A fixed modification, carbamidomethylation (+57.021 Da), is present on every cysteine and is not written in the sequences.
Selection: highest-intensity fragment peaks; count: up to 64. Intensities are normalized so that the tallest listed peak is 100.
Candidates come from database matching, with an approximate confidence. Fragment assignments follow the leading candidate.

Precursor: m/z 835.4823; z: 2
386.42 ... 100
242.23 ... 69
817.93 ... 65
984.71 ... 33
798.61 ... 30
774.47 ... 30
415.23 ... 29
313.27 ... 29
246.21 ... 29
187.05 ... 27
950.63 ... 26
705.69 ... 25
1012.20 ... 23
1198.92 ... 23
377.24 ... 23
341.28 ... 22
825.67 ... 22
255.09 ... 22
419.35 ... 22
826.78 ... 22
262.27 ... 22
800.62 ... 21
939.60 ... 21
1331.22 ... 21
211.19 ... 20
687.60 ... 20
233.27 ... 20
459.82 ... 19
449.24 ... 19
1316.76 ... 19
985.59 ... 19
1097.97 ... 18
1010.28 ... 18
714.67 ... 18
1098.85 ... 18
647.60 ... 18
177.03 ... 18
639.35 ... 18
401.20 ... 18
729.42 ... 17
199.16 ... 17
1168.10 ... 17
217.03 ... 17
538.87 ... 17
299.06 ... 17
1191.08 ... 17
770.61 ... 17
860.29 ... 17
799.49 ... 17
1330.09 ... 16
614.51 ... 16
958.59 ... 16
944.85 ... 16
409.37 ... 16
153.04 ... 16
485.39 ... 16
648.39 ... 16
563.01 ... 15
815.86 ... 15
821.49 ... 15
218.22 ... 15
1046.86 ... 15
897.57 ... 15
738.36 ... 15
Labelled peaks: 218.22 [y2 +AK]; 386.42 [y4 +PA]; 485.39 [y5 +V]; 798.61 [y8 +VTL]; 1198.92 [y12]; 242.23 [b3 +AGL]; 341.28 [b4 +V]; 313.27 [a4]; 799.49 [y8 iso1]
Leading candidate: AGLVMTDAIVTLVPAAK
ID confidence: 99%
Alternatives: nothing close
Elemental formula: C75H132N18O22S
Calculated monoisotopic mass: 1668.9484 Da
Error: +1.0 ppm
Explained intensity: 22%
Protein: Uracil phosphoribosyltransferase (upp, Q9RU32)
Taxon: Deinococcus radiodurans
Observed mass: 1668.950 Da
Residues whose order the peaks leave open: A1-L3, T6-I9, V10-L12, P14-A15, A16-K17

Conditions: Proteolytic enzyme: trypsin. The fragmentation method was HCD. MS2 resolution: low (0.5 m/z tolerance).